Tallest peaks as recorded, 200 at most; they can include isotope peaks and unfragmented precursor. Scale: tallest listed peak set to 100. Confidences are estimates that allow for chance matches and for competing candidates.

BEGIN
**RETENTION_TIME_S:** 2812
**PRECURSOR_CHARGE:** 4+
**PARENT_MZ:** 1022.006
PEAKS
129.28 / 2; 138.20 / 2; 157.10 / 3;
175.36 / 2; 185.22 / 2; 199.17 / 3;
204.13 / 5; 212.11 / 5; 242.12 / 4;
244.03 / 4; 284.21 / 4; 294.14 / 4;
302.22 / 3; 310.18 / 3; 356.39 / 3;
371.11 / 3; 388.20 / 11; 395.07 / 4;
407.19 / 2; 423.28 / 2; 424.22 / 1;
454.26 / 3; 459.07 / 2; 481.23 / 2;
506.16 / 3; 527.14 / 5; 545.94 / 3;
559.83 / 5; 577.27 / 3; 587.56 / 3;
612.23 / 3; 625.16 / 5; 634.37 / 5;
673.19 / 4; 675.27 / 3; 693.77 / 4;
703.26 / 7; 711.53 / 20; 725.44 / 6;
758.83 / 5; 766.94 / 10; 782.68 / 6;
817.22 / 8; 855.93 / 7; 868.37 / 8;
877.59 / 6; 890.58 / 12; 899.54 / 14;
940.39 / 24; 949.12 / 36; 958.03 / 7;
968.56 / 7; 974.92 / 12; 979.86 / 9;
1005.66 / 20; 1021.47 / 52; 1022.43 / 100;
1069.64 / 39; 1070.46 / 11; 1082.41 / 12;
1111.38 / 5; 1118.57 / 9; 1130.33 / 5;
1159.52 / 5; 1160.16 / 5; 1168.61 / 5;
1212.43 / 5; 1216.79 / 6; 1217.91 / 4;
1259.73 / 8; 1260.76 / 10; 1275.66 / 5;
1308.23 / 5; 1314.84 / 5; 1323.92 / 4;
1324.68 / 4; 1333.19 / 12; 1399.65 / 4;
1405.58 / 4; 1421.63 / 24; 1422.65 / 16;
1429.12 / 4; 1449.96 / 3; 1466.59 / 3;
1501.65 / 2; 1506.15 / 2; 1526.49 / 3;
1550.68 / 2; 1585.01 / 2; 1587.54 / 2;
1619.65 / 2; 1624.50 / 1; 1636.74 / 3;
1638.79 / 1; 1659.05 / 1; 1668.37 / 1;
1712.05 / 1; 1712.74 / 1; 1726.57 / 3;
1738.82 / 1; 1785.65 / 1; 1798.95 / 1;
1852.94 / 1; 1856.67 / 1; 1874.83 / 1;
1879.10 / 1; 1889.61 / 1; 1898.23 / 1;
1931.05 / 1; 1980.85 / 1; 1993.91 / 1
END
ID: SSAHEIKDLHDNFTDSVLQPTISQPNQNSVAVSHPSGK
How sure: almost certain, 99%
PTMs: none
Elemental formula: C174H274N52O62
Source protein: Phosphatidylinositol-binding clathrin assembly protein (XELAEV_18042100mg, A0A974C4L6)
Location: 492-529
Species: Xenopus laevis
Order not shown by the fragments: S1-I6, K7-D8, L9-H10, D11-D15, P20-T21, S23-Q24, N26-Q27, S29-A31, S33-H34, P35-S36, G37-K38
Interpreted peaks: 157.10 (b2-H2O+), 204.13 (y2+), 356.39 (y7++), 371.11 (y4-NH3+), 388.20 (y4+), 559.83 (b10++), 612.23 (y6+), 625.16 (b6+), 711.53 (y14++ or y7+), 817.22 (b22+++), 855.93 (b15++), 868.37 (b8+), 899.54 (b16++), 949.12 (b17++), 968.56 (y10+), 974.92 (y19++), 1005.66 (b18++), 1069.64 (b19++), 1082.41 (y11+), 1118.57 (b10+), 1159.52 (b21-H2O++), 1168.61 (b21++), 1324.68 (y13+), 1421.63 (y14+), 1422.65 (y14+ isotope), 1429.12 (b26-H2O++), 1466.59 (a13+), 1619.65 (y16-NH3+), 1636.74 (y16+)

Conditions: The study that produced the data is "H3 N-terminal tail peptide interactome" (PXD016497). Sampled organism(s): Xenopus laevis. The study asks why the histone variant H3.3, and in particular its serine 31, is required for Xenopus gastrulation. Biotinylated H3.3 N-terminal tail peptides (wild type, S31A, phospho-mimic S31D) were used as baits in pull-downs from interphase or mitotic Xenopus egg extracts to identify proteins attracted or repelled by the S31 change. The proteins were cleaved with trypsin. Tandem mass spectra were obtained on Orbitrap Fusion by means of HCD fragmentation. Fragments were measured at unit resolution, so match them within 0.5 m/z.